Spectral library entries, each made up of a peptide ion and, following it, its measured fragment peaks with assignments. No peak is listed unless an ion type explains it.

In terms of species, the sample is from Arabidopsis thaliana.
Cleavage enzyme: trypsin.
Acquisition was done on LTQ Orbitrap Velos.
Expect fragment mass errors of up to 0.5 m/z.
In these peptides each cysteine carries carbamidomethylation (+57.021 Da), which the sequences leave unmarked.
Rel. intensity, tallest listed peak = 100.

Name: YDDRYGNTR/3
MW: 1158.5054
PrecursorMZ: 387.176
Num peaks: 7
136.1 11 immonium Y
175.1 3 y1
251.1 5 a2
279.1 5 b2
441.4 74 y7++
447.3 4 y4
498.9 100 y8++
Confidence: confident